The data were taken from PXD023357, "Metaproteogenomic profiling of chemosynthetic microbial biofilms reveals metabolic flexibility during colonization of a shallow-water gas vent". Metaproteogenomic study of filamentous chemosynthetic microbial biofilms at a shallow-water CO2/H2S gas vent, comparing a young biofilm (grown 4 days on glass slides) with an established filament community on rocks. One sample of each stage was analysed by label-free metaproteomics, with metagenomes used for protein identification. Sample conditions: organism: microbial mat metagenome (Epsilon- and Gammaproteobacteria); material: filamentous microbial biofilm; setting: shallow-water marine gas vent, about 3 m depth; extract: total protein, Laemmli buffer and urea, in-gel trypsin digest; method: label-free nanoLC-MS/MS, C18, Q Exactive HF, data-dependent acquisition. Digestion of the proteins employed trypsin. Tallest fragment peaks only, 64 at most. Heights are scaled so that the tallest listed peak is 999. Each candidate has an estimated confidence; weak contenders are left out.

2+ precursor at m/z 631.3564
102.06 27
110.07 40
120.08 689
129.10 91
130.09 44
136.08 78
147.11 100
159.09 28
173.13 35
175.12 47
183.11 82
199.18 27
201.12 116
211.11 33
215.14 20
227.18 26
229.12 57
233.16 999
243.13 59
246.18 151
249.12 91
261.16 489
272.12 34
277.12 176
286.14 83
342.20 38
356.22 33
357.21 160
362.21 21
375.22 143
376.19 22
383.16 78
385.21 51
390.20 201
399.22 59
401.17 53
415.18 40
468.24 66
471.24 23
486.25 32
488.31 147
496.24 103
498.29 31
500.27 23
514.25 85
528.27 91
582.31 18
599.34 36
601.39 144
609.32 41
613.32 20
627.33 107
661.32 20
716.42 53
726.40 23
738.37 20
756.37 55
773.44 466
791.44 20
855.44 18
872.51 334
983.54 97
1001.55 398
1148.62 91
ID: LFEVGDIIEVK
Certainty: almost certain
Competing matches: none in contention
Precursor error: +1.3 ppm
Precursor neutral mass: 1260.698 Da
Peak labels: 102.06 = imm E, 120.08 = imm F, 129.10 = y1-18, 130.09 = y1-17, 147.11 = y1, 199.18 = internal II-28, 201.12 = internal EV-28, 211.11 = internal EV-18, 215.14 = internal IE-28, 227.18 = internal II, 229.12 = internal EV, 233.16 = a2, 243.13 = internal IE, 246.18 = y2, 249.12 = internal FE-28, 261.16 = b2, 272.12 = internal VGD, 277.12 = internal FE, 286.14 = internal EVG, 342.20 = internal DII, 356.22 = internal IIE, 357.21 = y3-18, 362.21 = a3, 375.22 = y3, 376.19 = internal FEV, 385.21 = internal VGDI, 390.20 = b3, 399.22 = internal GDII, 401.17 = internal EVGD, 471.24 = internal DIIE, 488.31 = y4, 601.39 = y5, 661.32 = b6, 716.42 = y6, 773.44 = y7, 872.51 = y8, 983.54 = y9-18, 1001.55 = y9, 1148.62 = y10